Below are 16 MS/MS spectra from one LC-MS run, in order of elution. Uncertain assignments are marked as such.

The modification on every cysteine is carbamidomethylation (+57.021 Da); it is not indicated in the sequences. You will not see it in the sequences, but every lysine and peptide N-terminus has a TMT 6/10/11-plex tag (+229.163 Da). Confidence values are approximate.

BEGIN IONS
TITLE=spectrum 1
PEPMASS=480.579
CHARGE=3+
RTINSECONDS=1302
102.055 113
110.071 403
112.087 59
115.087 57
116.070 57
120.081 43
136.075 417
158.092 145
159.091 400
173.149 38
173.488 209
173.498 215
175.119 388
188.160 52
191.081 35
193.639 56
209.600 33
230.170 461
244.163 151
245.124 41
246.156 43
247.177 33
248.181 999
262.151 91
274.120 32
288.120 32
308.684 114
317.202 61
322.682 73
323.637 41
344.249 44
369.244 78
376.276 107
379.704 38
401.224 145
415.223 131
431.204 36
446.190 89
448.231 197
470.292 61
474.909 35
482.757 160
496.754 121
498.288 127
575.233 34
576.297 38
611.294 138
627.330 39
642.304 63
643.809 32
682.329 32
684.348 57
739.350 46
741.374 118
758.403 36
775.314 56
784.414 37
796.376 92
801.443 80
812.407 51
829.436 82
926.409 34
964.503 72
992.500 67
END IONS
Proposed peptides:
* REEGGAYWSR - 99%
Calculated mass: 1438.7156 Da; Bonds covered: 8 of 9; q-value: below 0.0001; Measured neutral mass: 1438.715 Da; Stretches of unproven order: none
Peak labels:
y1	175.12
y2	262.15
y3	448.23
y4	611.29
y5	682.33
y6	739.35
y7	796.38
b1 2+	193.64
b3 2+	322.68
b5	758.40
b5 2+	379.70
b6	829.44
b6 2+	415.22
b7	992.50
b7 2+	496.75
y1-NH3	158.09
y2-NH3	245.12
y3-NH3	431.20
b2-NH3	498.29
b3-NH3	627.33
b4-NH3	684.35
b5-NH3	741.37
b6-NH3	812.41
a6	801.44
a7	964.50
int WS	274.12
imm(E)	102.06
imm(R-NH3)	112.09
imm(Y)	136.08
imm(W)	159.09
tag ion	230.17

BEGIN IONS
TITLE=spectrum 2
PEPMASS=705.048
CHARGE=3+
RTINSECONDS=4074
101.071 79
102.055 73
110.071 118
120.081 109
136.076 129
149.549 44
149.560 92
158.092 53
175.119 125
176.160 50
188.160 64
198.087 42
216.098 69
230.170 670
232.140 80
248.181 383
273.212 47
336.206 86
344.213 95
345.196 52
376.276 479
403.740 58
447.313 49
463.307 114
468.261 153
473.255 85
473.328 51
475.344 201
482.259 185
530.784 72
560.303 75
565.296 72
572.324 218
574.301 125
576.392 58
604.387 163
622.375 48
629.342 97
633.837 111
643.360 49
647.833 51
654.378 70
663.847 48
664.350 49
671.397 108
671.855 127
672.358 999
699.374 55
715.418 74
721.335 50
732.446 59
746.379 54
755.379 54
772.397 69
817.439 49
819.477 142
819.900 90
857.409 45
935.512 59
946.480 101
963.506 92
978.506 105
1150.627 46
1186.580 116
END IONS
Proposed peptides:
* GRVEYEPSFSQEVK - 99%
Calculated mass: 2112.1257 Da; Bonds covered: 9 of 13; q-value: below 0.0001; Measured neutral mass: 2112.122 Da; Stretches of unproven order: G1-E4, Y5-E6
Peak labels:
y1	376.28
y2	475.34
y3	604.39
y4	732.45
y5	819.48
y8	1150.63
b4	671.40
b4 2+	336.21
b6	963.51
b6 2+	482.26
b7 2+	530.78
b8 2+	574.30
b9 2+	647.83
b11 2+	755.38
b12 2+	819.90
y4-NH3	715.42
b4-NH3	654.38
b5-NH3	817.44
b6-NH3	946.48
b6-H2O 2+	473.26
b8-H2O 2+	565.30
b11-H2O 2+	746.38
a6	935.51
precursor-NH3 3+	699.37
imm(Q)	101.07
imm(E)	102.06
imm(F)	120.08
imm(Y)	136.08
tag ion	230.17

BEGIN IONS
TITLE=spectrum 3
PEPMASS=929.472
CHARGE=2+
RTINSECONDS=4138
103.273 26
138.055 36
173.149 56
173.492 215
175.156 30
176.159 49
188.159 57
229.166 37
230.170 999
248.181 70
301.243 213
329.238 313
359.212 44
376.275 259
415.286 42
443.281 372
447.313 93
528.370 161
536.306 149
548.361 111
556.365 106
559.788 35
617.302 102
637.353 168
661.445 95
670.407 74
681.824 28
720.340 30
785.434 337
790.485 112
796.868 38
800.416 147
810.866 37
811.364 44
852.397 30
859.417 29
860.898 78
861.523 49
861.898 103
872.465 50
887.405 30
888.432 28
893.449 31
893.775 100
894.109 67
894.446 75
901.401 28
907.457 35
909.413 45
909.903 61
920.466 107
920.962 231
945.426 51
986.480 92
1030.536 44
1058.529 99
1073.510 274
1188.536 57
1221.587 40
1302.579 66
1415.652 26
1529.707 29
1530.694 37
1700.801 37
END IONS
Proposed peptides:
* VNINDSGEYTCK - 99%
Calculated mass: 1856.9344 Da; Bonds covered: 10 of 11; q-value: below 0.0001; Measured neutral mass: 1856.929 Da; Stretches of unproven order: G7-E8
Peak labels:
y1	376.28
y2	536.31
y3	637.35
y4	800.42
y6	986.48
y7	1073.51
y8	1188.54
y9	1302.58
y10	1415.65
y11	1529.71
b1	329.24
b2	443.28
b3	556.37
b4	670.41
b5	785.43
b6	872.47
b8	1058.53
b9	1221.59
a1	301.24
a2	415.29
a3	528.37
a8	1030.54
precursor-H2O 2+	920.47
precursor-NH3 2+	920.96
tag ion	230.17

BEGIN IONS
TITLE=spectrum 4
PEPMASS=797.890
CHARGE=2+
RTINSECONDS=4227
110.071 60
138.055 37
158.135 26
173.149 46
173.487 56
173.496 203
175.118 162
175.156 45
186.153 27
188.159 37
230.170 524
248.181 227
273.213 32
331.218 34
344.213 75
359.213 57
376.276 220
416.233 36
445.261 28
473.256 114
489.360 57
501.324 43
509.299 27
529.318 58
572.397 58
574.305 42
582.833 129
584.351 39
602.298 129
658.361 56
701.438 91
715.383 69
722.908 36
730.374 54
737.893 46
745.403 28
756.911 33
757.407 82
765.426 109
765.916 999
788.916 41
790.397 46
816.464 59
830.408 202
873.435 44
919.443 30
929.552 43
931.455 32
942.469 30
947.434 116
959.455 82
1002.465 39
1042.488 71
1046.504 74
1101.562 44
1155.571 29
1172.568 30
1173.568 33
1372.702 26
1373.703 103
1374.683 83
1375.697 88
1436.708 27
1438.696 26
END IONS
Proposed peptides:
* EGIECEVINM[Oxidation]R - 90%
Calculated mass: 1593.7694 Da; Bonds covered: 7 of 10; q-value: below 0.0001; Protein: Pyruvate dehydrogenase E1 component subunit beta (PDHB, A0A8D1B2N4); Protein's organism: Sus scrofa; Measured neutral mass: 1593.765 Da; Stretches of unproven order: C5-E6, I8-M10
Peak labels:
y1	175.12
b1	359.21
b2	416.23
b3	529.32
b4	658.36
b6	947.43
b7	1046.50
y5-CH4SO	584.35
y8-CH4SO	1002.47
y10-CH4SO	1172.57
a1	331.22
a3	501.32
a6	919.44
tag ion	230.17
y10-CH4SO 13C	1173.57
Apparently also in the isolation window: NEEIDEM[Oxidation]IK/2 at m/z 797.92, with y1 376.28, b2 473.26, y2 489.36, b3 602.30, b4 715.38, b5 830.41, b6 959.46

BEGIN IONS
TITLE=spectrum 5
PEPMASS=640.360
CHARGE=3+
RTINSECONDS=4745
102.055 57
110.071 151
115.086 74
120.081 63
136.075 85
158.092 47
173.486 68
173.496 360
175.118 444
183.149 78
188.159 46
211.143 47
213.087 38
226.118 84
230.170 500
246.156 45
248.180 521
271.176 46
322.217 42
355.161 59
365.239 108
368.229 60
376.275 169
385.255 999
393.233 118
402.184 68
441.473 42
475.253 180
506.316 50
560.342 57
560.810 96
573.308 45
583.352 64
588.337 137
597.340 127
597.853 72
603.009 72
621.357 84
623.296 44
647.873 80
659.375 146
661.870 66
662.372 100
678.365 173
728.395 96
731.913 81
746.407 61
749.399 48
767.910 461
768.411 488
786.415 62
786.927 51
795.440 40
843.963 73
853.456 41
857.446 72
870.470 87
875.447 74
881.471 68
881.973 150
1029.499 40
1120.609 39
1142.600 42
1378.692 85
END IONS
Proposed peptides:
* YLGDASKEPDPLR - 99%
Calculated mass: 1918.0566 Da; Bonds covered: 7 of 12; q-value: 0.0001; Protein: NADH dehydrogenase [ubiquinone] 1 beta subcomplex subunit 7 (NDUFB7, F1SCH1); Protein's organism: Sus scrofa; Measured neutral mass: 1918.058 Da; Stretches of unproven order: G3-D4, S6-E8, P9-D10, P11-L12
Peak labels:
y1	175.12
y3	385.26
y5	597.34
y9 2+	621.36
b1	393.23
b2	506.32
b4	678.37
b5	749.40
b8 2+	661.87
b10 2+	767.91
y1-NH3	158.09
y2-NH3	271.18
y3-NH3	368.23
a1	365.24
imm(E)	102.06
imm(Y)	136.08
tag ion	230.17
b8 2+ 13C	662.37
b10 2+ 13C	768.41

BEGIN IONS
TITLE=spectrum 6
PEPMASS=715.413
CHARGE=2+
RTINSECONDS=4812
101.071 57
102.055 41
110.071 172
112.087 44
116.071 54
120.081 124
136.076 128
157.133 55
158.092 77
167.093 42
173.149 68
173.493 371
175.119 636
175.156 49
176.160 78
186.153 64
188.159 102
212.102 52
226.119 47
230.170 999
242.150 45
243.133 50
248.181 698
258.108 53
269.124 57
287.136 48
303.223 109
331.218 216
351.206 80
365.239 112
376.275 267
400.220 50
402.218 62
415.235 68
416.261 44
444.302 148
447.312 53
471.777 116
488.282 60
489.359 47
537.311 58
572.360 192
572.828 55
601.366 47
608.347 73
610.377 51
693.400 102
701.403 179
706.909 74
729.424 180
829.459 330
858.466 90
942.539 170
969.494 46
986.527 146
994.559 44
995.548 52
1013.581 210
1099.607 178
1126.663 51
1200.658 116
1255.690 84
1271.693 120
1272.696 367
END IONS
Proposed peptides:
* TLQEQLALER - 99%
Calculated mass: 1428.8139 Da; Bonds covered: 9 of 9; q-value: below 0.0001; Measured neutral mass: 1428.811 Da; Stretches of unproven order: none
Peak labels:
y1	175.12
y4	488.28
y5	601.37
y6	729.42
y7	858.47
y8	986.53
y9	1099.61
b1	331.22
b2	444.30
b3	572.36
b4	701.40
b5	829.46
b6	942.54
b7	1013.58
b8	1126.66
y1-NH3	158.09
y2-NH3	287.14
y3-NH3	400.22
y8-NH3	969.49
a1	303.22
imm(Q)	101.07
imm(E)	102.06
imm(R-NH3)	112.09
tag ion	230.17

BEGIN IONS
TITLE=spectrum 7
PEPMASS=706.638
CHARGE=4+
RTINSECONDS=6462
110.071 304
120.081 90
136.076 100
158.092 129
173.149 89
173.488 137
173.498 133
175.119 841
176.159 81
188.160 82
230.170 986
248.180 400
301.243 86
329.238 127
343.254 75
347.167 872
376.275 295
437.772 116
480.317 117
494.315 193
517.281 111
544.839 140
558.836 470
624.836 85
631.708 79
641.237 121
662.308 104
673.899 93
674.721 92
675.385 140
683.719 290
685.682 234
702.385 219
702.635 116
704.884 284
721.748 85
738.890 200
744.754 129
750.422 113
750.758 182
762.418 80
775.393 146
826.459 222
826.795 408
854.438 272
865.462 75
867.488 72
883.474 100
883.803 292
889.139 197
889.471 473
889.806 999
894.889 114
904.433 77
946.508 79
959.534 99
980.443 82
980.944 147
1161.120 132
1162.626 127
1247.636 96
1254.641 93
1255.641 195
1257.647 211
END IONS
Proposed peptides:
* GTEKLEPSDKFEISIDGDR - 99%
Calculated mass: 2822.5270 Da; Bonds covered: 11 of 18; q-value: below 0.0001; Protein: Titin (A0A480SN35); Protein's organism: Sus scrofa; Measured neutral mass: 2822.523 Da; Stretches of unproven order: G1-E3, P7-D9, K10-F11, I15-D16, G17-D18
Peak labels:
y1	175.12
y3	347.17
y6	662.31
y7	775.39
y8	904.43
y10 2+	704.88
y13 2+	854.44
b3	517.28
b4 2+	437.77
b5 2+	494.32
b6 2+	558.84
b12 3+	683.72
b14 3+	750.42
b16 3+	826.46
b18 3+	883.80
y1-NH3	158.09
precursor-NH3 4+	702.39
imm(F)	120.08
tag ion	230.17
precursor-NH3 4+ 13C	702.64
b14 3+ 13C	750.76
b16 3+ 13C	826.80

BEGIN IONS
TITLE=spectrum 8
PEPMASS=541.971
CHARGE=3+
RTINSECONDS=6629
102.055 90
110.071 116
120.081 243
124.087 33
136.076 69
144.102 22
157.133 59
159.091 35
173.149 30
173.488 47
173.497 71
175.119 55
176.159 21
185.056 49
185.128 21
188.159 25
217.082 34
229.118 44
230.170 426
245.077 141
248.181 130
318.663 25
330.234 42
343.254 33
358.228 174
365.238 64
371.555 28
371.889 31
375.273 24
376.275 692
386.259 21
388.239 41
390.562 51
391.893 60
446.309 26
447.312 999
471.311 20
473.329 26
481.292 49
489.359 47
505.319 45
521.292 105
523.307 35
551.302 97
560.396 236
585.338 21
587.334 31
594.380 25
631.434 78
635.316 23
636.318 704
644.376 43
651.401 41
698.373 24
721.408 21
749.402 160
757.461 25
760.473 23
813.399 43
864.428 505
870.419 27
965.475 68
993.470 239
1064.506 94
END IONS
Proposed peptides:
* QYDIDEALAK - 99%
Calculated mass: 1622.8921 Da; Bonds covered: 9 of 9; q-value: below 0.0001; Measured neutral mass: 1622.891 Da; Stretches of unproven order: none
Peak labels:
y1	376.28
y2	447.31
y3	560.40
y4	631.43
y5	760.47
b1	358.23
b2	521.29
b3	636.32
b4	749.40
b5	864.43
b6	993.47
b7	1064.51
a1	330.23
a4	721.41
a6	965.48
int AL-CO	157.13
int AL	185.13
int DE-CO	217.08
int DI	229.12
int DE	245.08
imm(E)	102.06
imm(Y)	136.08
tag ion	230.17

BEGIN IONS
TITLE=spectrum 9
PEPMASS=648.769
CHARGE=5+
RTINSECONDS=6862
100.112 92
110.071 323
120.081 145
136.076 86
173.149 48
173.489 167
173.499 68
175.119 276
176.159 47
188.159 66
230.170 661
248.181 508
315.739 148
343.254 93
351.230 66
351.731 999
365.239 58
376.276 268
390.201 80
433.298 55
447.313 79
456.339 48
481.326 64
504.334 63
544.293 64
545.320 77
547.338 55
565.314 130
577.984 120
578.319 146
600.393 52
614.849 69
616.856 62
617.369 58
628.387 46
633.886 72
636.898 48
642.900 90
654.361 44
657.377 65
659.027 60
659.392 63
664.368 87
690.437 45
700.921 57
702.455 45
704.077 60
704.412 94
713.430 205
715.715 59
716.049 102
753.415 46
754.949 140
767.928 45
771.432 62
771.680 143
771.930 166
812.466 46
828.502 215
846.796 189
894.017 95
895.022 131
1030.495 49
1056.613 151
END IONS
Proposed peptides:
* KDPSEDKEDIEGNLLRPTGVALR - 90%
Calculated mass: 3238.8130 Da; Bonds covered: 9 of 22; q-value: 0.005; Measured neutral mass: 3238.809 Da; Stretches of unproven order: K1-D2, P3-D6, K7-E8, I10-E11, G12-N13, L15-R16, P17-L22
Peak labels:
y1	175.12
y7	713.43
y12 2+	633.89
y14 2+	754.95
y15 2+	812.47
y17 3+	704.08
y21 3+	846.80
b2	702.46
b2 2+	351.73
b9 3+	577.98
b13 3+	715.72
b14 3+	753.42
tag ion	230.17
b9 3+ 13C	578.32
y17 3+ 13C	704.41
b13 3+ 13C	716.05

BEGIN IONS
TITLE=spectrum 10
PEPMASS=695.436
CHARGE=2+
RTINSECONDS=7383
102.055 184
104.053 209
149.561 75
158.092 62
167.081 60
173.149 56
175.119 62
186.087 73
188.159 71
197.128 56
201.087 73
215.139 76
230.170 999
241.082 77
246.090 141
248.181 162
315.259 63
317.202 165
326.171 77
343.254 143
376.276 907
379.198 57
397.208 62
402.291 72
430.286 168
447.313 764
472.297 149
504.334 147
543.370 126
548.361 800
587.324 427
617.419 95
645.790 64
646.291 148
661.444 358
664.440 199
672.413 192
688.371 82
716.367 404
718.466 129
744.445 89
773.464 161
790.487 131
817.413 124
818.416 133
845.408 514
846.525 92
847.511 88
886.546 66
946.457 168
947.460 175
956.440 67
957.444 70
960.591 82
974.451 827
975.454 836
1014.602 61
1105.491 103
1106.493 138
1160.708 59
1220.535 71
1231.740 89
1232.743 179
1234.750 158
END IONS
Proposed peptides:
* SLLETIQK - 70%
* SLLETLQK - 30%
Mass alone cannot separate the I and L versions.
Measured neutral mass: 1388.857 Da
Peak labels (top candidate):
y1	376.28
y2	504.33
y3	617.42
y4	718.47
y5	847.51
y6	960.59
b1	317.20
b2	430.29
b3	543.37
b4	672.41
b5	773.46
b6	886.55
b7	1014.60
a2	402.29
imm(E)	102.06
tag ion	230.17
Apparently also in the isolation window: LEDEEEMNAELTAK/3 at m/z 694.02, with y2 447.31, b2 472.30, y3 548.36, b3 587.32, y4 661.44, b4 716.37, y5 790.49, b5 845.41, b6 974.45, b7 1105.49

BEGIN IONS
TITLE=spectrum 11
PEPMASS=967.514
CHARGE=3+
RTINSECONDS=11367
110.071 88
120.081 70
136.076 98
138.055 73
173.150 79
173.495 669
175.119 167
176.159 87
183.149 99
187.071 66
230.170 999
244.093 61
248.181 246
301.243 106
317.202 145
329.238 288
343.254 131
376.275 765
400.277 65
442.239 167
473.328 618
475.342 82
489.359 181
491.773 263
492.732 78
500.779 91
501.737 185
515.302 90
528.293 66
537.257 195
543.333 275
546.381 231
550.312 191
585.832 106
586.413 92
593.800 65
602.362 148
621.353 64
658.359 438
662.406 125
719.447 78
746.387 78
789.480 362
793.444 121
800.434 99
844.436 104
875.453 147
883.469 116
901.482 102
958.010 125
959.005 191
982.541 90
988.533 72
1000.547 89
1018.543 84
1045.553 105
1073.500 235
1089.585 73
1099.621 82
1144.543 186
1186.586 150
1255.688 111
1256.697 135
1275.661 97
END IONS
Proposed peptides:
* EVAEAATVVAAAEAGAGEDASSQLPK - 90%
Calculated mass: 2899.5180 Da; Bonds covered: 8 of 25; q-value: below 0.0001; Protein: Synaptic vesicle membrane protein VAT-1 homolog (VAT1, A0A8D0YLH0); Protein's organism: Sus scrofa; Measured neutral mass: 2899.520 Da; Stretches of unproven order: E1-E4, A10-Q23
Peak labels:
y1	376.28
y2	473.33
y3	586.41
b4	658.36
b6	800.43
b7	901.48
b8	1000.55
b9	1099.62
b7-H2O	883.47
b8-H2O	982.54
tag ion	230.17
Apparently also in the isolation window: VVDDWANDGWGLK/2 at m/z 967.01, with y2 489.36, b3 543.33, y3 546.38, y5 789.48, b5 844.44, y8 1089.59, b8 1144.54, y9 1275.66

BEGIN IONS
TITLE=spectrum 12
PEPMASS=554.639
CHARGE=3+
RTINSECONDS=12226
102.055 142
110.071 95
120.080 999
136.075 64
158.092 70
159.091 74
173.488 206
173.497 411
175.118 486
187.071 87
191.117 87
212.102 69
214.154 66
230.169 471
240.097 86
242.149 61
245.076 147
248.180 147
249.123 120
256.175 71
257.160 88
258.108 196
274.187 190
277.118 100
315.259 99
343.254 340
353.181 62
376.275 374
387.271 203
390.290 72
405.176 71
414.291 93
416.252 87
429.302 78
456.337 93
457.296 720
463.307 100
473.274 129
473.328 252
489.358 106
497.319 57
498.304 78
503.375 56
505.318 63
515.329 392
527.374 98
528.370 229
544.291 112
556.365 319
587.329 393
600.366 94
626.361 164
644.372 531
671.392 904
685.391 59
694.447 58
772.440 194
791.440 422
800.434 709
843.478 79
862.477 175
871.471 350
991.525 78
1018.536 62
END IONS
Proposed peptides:
* LNVDEAFEQLVR - 99%
Calculated mass: 1660.8987 Da; Bonds covered: 11 of 11; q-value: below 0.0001; Protein: RAS related (RRAS, A0A8D0Q972); Protein's organism: Sus scrofa; Measured neutral mass: 1660.895 Da; Stretches of unproven order: none
Peak labels:
y1	175.12
y2	274.19
y3	387.27
y4	515.33
y5	644.37
y6	791.44
y7	862.48
y8	991.53
b1	343.25
b2	457.30
b3	556.37
b4	671.39
b5	800.43
b6	871.47
b7	1018.54
y1-NH3	158.09
y2-H2O	256.18
y2-NH3	257.16
y4-H2O	497.32
y4-NH3	498.30
y5-H2O	626.36
a1	315.26
a2	429.30
a3	528.37
a5	772.44
a6	843.48
int QL-CO	214.15
int EQ-H2O	240.10
int QL	242.15
int DE	245.08
int FE-CO	249.12
int EQ	258.11
int FE	277.12
int FEQ	405.18
imm(E)	102.06
imm(F)	120.08
tag ion	230.17

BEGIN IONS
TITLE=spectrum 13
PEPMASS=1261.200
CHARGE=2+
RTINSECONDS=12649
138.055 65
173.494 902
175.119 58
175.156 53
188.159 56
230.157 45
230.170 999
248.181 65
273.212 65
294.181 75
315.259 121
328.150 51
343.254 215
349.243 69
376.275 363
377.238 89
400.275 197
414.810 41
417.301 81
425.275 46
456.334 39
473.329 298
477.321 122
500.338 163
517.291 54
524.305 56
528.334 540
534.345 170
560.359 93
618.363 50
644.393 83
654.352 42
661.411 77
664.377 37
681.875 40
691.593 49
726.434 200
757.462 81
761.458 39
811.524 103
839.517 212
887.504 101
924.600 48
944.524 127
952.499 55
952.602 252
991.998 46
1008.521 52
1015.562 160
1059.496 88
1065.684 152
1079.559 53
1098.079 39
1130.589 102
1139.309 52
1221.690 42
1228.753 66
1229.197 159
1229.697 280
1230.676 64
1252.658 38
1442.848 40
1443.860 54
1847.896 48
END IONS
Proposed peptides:
* IGQPTLLLYVDAGPETM[Oxidation]TK - 99%
Calculated mass: 2520.3915 Da; Bonds covered: 12 of 18; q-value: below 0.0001; Measured neutral mass: 2520.385 Da; Stretches of unproven order: P4-T5, V10-D11, G13-M17
Peak labels:
y1	376.28
y2	477.32
y7	1008.52
y8	1079.56
b1	343.25
b2	400.28
b3	528.33
b5	726.43
b6	839.52
b7	952.60
b8	1065.68
b9	1228.75
b11	1442.85
y3-CH4SO	560.36
y4-CH4SO	661.41
y6-CH4SO	887.50
y7-CH4SO	944.52
y8-CH4SO	1015.56
y9-CH4SO	1130.59
a1	315.26
a3	500.34
a6	811.52
precursor-CH4SO 2+	1229.20
int PET	328.15
int PTLL	425.28
tag ion	230.17
precursor-CH4SO 2+ 13C	1229.70
b11 13C	1443.86

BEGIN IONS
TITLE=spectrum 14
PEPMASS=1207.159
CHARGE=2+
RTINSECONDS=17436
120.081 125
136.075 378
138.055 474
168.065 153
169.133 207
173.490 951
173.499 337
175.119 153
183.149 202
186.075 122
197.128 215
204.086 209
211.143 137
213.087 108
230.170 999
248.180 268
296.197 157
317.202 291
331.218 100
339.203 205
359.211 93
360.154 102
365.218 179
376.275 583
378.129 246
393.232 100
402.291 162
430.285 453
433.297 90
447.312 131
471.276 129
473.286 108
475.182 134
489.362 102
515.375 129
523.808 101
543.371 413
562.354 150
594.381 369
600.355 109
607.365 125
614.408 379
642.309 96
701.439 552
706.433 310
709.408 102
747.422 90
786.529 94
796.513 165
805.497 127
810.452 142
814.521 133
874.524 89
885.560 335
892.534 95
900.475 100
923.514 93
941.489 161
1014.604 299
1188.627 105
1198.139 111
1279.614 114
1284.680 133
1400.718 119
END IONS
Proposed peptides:
* SLLASLAEPDFVMTDFAK - 98%
Calculated mass: 2412.3016 Da; Bonds covered: 14 of 17; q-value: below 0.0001; Protein: Ubiquitin-like modifier-activating enzyme 1 (UBA1, A0A0B8RZ10); Protein's organism: Sus scrofa; Measured neutral mass: 2412.303 Da; Stretches of unproven order: P9-V12
Peak labels:
y1	376.28
y2	447.31
y3	594.38
y4	709.41
y5	810.45
y6	941.49
b1	317.20
b2	430.29
b3	543.37
b4	614.41
b5	701.44
b6	814.52
b7	885.56
b8	1014.60
b6-H2O	796.51
a2	402.29
a3	515.38
a6	786.53
int PDF	360.15
imm(F)	120.08
tag ion	230.17

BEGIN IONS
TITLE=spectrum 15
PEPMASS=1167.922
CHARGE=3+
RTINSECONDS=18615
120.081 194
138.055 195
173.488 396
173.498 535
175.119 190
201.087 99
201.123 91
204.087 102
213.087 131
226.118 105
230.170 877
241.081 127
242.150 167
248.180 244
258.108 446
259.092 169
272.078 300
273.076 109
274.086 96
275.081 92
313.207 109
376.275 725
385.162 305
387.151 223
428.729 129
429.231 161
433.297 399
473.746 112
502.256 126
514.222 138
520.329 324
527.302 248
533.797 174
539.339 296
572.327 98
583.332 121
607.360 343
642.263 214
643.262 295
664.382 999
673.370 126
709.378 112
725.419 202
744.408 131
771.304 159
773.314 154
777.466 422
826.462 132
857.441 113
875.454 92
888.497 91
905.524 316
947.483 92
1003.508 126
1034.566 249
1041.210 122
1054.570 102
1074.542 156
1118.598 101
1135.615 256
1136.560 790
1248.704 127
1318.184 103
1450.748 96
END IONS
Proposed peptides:
* SEVQAMAGASATLNCEVAQAQTEVTWYK - 90%
Calculated mass: 3500.7322 Da; Bonds covered: 10 of 27; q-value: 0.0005; Measured neutral mass: 3500.744 Da; Stretches of unproven order: S1-Q4, A7-G8, S10-T22, E23-V24
Peak labels:
y1	376.28
y2	539.34
y3	725.42
y4	826.46
y6	1054.57
b4	673.37
b5	744.41
b6	875.45
b8	1003.51
b9	1074.54
b3-H2O	527.30
b6-H2O	857.44
tag ion	230.17

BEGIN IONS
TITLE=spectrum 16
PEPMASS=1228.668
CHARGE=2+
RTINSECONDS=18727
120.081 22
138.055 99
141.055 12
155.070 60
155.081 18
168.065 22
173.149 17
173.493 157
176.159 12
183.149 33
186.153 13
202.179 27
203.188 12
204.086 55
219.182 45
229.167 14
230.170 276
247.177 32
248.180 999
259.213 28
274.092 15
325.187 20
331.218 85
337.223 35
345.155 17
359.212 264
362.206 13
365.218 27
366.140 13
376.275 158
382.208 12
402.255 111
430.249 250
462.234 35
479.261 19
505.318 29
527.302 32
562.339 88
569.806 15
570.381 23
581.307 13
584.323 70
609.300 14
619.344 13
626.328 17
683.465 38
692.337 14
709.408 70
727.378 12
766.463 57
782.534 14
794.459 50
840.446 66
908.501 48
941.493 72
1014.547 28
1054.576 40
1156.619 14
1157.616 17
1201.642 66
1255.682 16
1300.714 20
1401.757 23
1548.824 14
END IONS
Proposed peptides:
* EAPGPINFTVFLTMFGEK - 99%
Calculated mass: 2455.3227 Da; Bonds covered: 16 of 17; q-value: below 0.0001; Measured neutral mass: 2455.321 Da; Stretches of unproven order: P5-I6
Peak labels:
y1	376.28
y2	505.32
y3	562.34
y4	709.41
y5	840.45
y6	941.49
y7	1054.58
y8	1201.64
y9	1300.71
y10	1401.76
y11	1548.82
b1	359.21
b2	430.25
b3	527.30
b4	584.32
b6	794.46
b7	908.50
b9	1156.62
b10	1255.68
a1	331.22
a2	402.26
a6	766.46
int PIN	325.19
int FLT	362.21
int PGPI	365.22
int GPIN	382.21
int NFTV	462.23
int PGPIN	479.26
int PGPINF	626.33
imm(F)	120.08
tag ion	230.17
b9 13C	1157.62

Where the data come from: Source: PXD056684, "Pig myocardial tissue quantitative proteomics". Source species: Sus scrofa domesticus. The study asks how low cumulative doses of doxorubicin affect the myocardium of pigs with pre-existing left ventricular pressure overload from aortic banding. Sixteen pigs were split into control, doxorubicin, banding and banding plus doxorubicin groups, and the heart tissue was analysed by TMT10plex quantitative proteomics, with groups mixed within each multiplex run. Sample details: strain: Large White; material: myocardial tissue. Enzyme used for proteolysis: trypsin. Mass spectrometer: Orbitrap Fusion. Fragmentation method: HCD.